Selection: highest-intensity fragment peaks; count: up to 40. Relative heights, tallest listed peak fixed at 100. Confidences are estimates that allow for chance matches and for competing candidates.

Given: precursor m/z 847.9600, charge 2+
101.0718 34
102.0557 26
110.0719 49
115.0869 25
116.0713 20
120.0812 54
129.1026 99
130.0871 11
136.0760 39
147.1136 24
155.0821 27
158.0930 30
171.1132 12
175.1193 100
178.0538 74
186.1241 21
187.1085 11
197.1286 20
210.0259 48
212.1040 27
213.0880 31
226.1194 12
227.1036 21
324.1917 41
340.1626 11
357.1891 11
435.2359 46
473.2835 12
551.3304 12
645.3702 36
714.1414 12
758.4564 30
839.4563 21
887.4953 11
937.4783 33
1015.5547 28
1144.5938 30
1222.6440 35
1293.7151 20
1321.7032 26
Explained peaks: y1 +R (175.1193) | y4 +VQA (473.2835) | y6 +TA (645.3702) | y7 +I (758.4564) | y8 +E (887.4953) | y9 +Q (1015.5547) | y10 +E (1144.5938) | b3 +(-17.03)-QLV (324.1917) | b5 +AR (551.3304) | b8 +EQE (937.4783) | b11 +ITA (1222.6440) | b12 +V (1321.7032) | y1-NH3 (158.0930) | y3-NH3 (357.1891) | a2 (197.1286) | a12 (1293.7151) | parent-NH3++ (839.4563) | imm Q (101.0718) | imm E (102.0557)
Candidates:
1. (-17.03)-QLVAREQEITAVQAR - very high, 99%
Modified residues: cyclisation to pyroglutamate on the N-terminus
Chemical formula: C72H123N23O24
Theoretical neutral mass: 1693.9111 Da
Precursor error: -3.4 ppm
Matched intensity: 45%
Cleavages seen: 9 of 14
Protein match: Ribosome-binding protein 1 (RRBP1, Q9P2E9)
Protein positions: 747-761

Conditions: The sample was prepared from Homo sapiens. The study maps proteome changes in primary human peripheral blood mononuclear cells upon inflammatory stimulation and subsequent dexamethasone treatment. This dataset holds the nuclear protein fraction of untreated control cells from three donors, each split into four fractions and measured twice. Sample details: material: peripheral blood mononuclear cells; treatment: untreated control; extract: nuclear proteins; method: Q Exactive LC-MS/MS. The digestion used trypsin. Precursors were fragmented using HCD.